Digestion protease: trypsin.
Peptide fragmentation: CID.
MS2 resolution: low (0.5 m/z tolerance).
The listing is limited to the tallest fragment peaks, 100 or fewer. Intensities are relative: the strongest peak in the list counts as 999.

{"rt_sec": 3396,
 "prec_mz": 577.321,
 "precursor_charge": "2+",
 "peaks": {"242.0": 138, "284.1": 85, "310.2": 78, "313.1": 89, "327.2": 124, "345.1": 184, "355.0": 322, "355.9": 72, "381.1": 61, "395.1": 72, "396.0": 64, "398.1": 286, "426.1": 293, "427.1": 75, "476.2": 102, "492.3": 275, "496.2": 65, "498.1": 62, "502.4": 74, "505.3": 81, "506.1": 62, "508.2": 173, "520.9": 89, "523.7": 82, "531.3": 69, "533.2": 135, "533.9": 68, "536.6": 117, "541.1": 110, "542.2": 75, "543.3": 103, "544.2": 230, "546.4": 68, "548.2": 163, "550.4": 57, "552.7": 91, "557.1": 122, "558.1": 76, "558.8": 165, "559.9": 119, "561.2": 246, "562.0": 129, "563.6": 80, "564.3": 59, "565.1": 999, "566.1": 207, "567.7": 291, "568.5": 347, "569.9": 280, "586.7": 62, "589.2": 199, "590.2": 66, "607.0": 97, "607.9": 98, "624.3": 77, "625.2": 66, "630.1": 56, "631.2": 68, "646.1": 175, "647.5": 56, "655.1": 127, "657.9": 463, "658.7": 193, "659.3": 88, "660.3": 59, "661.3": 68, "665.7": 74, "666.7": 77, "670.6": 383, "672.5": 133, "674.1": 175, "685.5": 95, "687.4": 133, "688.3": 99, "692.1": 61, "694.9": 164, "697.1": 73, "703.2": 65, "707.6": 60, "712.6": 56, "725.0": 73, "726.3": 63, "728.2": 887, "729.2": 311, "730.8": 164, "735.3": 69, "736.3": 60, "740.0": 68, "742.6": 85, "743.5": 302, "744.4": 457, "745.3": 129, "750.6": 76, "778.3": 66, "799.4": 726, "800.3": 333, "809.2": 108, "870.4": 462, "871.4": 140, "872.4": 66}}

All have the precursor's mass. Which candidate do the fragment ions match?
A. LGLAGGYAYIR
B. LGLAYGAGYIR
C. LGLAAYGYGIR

The answer is C. The b and y ions that match come to 9 for A, 9 for B and 14 for C.

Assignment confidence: near certain, 99%
Interpreted peaks: y5 (565.1); y6 (728.2); y7 (799.4); y8 (870.4); precursor-H2O++ (568.5); y7 13C (800.3); b4 (355.0); y6 13C (729.2); b5 (426.1); y9++ (492.3); y5 13C (566.1); b6 (589.2); y3 (345.1); b7 (646.1); y4 (508.2); y8 13C (871.4); a4 or y3-H2O (327.2); b8 (809.2); y10++ (520.9); b3 (284.1); b5 13C (427.1); b4 13C (355.9); b6 13C (590.2)